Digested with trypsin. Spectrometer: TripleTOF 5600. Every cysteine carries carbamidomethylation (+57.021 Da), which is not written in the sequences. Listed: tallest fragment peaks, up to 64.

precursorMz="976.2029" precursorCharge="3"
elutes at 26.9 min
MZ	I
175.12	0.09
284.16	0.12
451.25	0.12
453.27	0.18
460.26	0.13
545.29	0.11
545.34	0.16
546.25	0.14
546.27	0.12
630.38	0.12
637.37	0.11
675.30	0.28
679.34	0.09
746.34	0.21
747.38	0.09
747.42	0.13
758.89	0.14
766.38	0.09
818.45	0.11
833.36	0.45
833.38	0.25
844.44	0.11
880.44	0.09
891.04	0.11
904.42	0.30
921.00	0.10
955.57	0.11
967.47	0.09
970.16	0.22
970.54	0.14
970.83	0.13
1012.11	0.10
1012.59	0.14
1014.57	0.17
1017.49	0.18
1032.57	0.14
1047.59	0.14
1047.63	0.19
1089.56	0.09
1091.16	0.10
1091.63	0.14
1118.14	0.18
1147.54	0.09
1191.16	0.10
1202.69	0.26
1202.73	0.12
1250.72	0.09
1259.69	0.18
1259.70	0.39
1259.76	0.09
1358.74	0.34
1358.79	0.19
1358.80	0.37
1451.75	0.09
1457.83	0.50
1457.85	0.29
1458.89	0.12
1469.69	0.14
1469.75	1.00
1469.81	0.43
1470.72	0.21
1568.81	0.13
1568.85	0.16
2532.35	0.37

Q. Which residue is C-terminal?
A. That is arginine (R).

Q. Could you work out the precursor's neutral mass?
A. 2925.587 Da, i.e. (m/z − 1.00728) × 3.

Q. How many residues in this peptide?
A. It contains 29 residues.

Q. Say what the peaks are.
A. 175.12 = y1, 546.27 = y4, 675.30 = y5, 746.34 = y6, 833.38 = y7, 904.42 = y8, 1017.49 = y9, 1469.75 = y13, 1568.85 = y14, 747.42 = b8, 818.45 = b9, 460.26 = b10++, 1032.57 = b11, 545.29 = b12++, 1202.69 = b13, 1259.70 = b14, 630.38 = b14++, 1358.79 = b15, 1457.85 = b16, 891.04 = b19++, 955.57 = b20++, 1012.11 = b21++, 1047.63 = b22++, 1091.16 = b23++, 1191.16 = b25++, 1451.75 = y13-H2O, 451.25 = b10-H2O++, 1014.57 = b11-H2O, 970.16 = precursor-H2O+++, 970.54 = precursor-NH3+++, 453.27 = internal PLLE

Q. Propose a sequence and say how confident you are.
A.
* HGAVTPALATLGLGVVPLLELASAEQQDR - 0.99

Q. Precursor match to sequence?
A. Taking 976.2047 as the calculated m/z, the error equals -1.9 ppm.

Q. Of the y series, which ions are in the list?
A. y1, y4, y5, y6, y7, y8, y9, y13 and y14.

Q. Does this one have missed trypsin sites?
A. Count: 0.